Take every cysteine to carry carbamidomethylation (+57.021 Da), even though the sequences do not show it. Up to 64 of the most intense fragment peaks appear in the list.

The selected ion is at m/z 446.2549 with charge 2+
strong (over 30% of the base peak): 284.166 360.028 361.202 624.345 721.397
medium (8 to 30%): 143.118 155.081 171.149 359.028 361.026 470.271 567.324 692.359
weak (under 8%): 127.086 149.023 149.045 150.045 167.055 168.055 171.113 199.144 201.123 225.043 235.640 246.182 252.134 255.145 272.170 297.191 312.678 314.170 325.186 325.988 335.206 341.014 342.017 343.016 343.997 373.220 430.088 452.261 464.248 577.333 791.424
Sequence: GLPGPPTPR [0.99]
Modifications: none; Theoretical neutral mass: 890.4974 Da; Error: -2.4 ppm; Cleavages seen: 6 of 8; Protein match: Endonuclease V (ENDOV, Q8N8Q3); Residues: 252-260; Organism: Homo sapiens; Measured neutral mass: 890.495 Da; Order not fixed by the main ion series: G1-L2, P8-R9
Fragment matches:
y7^2+ 361.202
y5^2+ 284.166
y6 624.345
y7 721.397
y5 567.324
y4 470.271
internal PG 155.081
a2 143.118
internal PG-CO 127.086
b2 171.113
internal PGP 252.134
y6^2+ 312.678
y4^2+ 235.640
y3 373.220
y4-H2O 452.261
y2 272.170
a4 297.191
b4 325.186
y2-NH3 255.145

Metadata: Sample origin: Homo sapiens. Ions fragmented via HCD.